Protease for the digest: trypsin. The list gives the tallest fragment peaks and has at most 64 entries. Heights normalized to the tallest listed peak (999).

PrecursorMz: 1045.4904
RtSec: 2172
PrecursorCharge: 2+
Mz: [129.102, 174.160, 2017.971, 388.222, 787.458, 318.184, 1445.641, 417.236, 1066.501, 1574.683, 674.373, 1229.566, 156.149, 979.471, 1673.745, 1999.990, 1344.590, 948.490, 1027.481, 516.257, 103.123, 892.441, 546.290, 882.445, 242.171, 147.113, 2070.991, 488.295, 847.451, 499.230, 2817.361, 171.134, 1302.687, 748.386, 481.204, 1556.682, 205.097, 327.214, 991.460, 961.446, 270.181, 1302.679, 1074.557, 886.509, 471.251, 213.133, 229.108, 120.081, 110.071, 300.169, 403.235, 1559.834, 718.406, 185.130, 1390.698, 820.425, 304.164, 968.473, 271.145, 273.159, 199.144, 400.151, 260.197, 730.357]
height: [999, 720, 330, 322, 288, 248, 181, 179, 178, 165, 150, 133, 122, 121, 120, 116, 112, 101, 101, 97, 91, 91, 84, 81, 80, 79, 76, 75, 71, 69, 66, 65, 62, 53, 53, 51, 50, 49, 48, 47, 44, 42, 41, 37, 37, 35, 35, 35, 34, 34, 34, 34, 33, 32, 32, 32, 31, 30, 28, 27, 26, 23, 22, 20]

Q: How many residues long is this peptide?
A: Residue count: 21.

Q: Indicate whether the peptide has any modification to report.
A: No.

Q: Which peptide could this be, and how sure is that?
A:
  FGIVVETDYSSGSTTGTPGSK (good, 90%)

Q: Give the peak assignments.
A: 147.113 = y1; 388.222 = y4; 546.290 = y6; 748.386 = y8; 892.441 = y10; 979.471 = y11; 1066.501 = y12; 1229.566 = y13; 1344.590 = y14; 1445.641 = y15; 1574.683 = y16; 1673.745 = y17; 205.097 = b2; 318.184 = b3; 129.102 = y1-H2O; 273.159 = y3-H2O; 471.251 = y5-H2O; 961.446 = y11-H2O; 1556.682 = y16-H2O; 300.169 = b3-H2O; 270.181 = internal GIV; 120.081 = F immonium

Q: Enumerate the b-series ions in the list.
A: b2 and b3.

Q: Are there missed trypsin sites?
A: Zero missed sites.

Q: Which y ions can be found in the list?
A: y1, y4, y6, y8, y10, y11, y12, y13, y14, y15, y16 and y17.

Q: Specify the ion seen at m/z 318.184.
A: At m/z 318.184: b3, corresponding to the first 3 residues (FGI), charge 1+.